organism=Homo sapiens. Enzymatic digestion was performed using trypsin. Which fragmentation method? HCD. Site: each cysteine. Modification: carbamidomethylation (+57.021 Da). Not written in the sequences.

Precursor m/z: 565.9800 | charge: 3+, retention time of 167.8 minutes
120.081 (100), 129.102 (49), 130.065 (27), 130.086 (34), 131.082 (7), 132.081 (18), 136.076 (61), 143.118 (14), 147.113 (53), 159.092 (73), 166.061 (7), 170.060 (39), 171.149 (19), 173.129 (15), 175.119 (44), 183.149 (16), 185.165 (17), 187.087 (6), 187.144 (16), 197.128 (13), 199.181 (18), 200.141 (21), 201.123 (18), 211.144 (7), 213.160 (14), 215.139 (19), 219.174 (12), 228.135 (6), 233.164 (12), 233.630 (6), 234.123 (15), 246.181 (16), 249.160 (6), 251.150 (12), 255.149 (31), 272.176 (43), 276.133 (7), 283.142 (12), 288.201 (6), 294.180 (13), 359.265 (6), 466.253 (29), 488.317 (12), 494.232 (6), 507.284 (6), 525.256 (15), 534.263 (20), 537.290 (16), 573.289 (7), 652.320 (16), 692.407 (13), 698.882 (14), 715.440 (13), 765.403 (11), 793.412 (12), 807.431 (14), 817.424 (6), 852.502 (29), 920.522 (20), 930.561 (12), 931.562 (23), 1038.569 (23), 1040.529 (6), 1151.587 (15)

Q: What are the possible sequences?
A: WLSTGLWHNLELVK
Confidence: 90%

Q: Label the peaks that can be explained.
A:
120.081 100 unknown
129.102 49 y(1)-H2O+
130.065 27 unknown
130.086 34 y(1)-NH3+
131.082 7 unknown
132.081 18 unknown
136.076 61 unknown
143.118 14 unknown
147.113 53 y(1)+
159.092 73 W immonium
166.061 7 unknown
170.060 39 unknown
171.149 19 unknown
173.129 15 unknown
175.119 44 unknown
183.149 16 unknown
185.165 17 unknown
187.087 6 unknown
187.144 16 unknown
197.128 13 unknown
199.181 18 unknown
200.141 21 unknown
201.123 18 unknown
211.144 7 unknown
213.160 14 unknown
215.139 19 unknown
219.174 12 unknown
228.135 6 unknown
233.164 12 unknown
233.630 6 unknown
234.123 15 unknown
246.181 16 y(2)+
249.160 6 unknown
251.150 12 unknown
255.149 31 unknown
272.176 43 a(2)+
276.133 7 unknown
283.142 12 unknown
288.201 6 unknown
294.180 13 unknown
359.265 6 y(3)+
466.253 29 unknown
488.317 12 y(4)+
494.232 6 internal HNLE
507.284 6 unknown
525.256 15 unknown
534.263 20 unknown
537.290 16 unknown
573.289 7 unknown
652.320 16 unknown
692.407 13 unknown
698.882 14 y(12)++
715.440 13 y(6)+
765.403 11 unknown
793.412 12 unknown
807.431 14 unknown
817.424 6 unknown
852.502 29 y(7)+
920.522 20 unknown
930.561 12 unknown
931.562 23 unknown
1038.569 23 y(8)+
1040.529 6 unknown
1151.587 15 unknown